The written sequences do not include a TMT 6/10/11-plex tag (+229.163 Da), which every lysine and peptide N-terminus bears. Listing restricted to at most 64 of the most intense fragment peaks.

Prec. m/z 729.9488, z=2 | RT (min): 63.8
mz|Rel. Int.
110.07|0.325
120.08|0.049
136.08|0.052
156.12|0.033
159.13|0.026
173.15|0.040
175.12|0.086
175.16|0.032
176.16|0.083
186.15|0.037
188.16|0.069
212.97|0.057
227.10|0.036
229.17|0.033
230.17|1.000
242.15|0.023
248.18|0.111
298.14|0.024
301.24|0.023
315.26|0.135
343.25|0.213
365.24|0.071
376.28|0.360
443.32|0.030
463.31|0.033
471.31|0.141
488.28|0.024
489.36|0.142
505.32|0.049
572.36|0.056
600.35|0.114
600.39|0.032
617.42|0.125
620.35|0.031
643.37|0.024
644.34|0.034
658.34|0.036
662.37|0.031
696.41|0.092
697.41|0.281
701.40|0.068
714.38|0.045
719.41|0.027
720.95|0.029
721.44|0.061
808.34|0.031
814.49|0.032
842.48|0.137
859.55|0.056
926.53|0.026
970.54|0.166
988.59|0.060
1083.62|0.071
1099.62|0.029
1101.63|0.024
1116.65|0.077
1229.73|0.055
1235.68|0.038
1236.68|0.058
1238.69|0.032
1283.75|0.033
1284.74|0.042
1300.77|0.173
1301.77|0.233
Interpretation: LQEEIQLK - 0.99
PTMs: only the fixed ones
Mass error: -2.0 ppm
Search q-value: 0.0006
Precursor neutral mass: 1457.883 Da
Residues the ladder does not order: E4-I5
Interpreted peaks: {"376.28": "y(1)", "489.36": "y(2)", "617.42": "y(3)", "859.55": "y(5)", "988.59": "y(6)", "1116.65": "y(7)", "343.25": "b(1)", "471.31": "b(2)", "600.35": "b(3)", "842.48": "b(5)", "970.54": "b(6)", "1083.62": "b(7)", "600.39": "y(3)-NH3", "1099.62": "y(7)-NH3", "315.26": "a(1)", "443.32": "a(2)", "572.36": "a(3)", "814.49": "a(5)", "720.95": "prec-H2O 2+", "721.44": "prec-NH3 2+", "230.17": "intact tag"}

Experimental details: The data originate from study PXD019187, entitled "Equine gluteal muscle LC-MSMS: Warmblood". Sampled organism(s): Equus caballus. The proteins had been digested by trypsin. Instrument = Q Exactive HF.